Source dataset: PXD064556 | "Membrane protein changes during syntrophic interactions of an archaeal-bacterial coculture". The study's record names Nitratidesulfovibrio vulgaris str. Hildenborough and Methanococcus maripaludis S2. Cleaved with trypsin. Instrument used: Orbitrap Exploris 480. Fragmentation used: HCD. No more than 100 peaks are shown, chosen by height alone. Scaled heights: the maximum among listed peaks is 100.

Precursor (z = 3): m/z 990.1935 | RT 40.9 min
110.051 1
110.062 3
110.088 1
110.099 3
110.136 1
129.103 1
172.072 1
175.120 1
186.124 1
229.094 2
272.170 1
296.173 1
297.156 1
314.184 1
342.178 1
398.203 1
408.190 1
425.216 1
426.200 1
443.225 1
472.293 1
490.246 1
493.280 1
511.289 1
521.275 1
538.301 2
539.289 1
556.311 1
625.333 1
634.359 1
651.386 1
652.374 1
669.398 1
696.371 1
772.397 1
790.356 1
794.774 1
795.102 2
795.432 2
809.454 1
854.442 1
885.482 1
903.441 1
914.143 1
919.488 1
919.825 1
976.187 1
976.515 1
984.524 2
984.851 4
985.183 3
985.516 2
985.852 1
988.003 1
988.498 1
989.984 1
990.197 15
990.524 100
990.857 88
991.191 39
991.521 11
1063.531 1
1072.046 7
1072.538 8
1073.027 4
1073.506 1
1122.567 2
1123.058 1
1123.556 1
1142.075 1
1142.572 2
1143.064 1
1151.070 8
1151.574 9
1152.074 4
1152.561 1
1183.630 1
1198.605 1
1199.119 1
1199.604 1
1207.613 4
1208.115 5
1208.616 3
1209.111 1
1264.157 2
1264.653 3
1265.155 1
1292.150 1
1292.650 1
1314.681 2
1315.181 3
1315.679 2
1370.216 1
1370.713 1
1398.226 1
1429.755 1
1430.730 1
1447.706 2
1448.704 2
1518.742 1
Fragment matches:
mz,ion
175.120,y1
186.124,a2
634.359,y12-18^2
669.398,y6-17
984.524,precursor-17^3
984.851,precursor-17^3+i
985.183,precursor-17^3+2i
985.516,precursor-17^3+3i
990.197,precursor^3
1142.075,b21^2
1142.572,b21^2+i
1143.064,b21^2+2i
Likeliest peptide: NVPFEPGRETLSERAEAQLASVAEVLR
Probability correct: 60%
Competing matches: none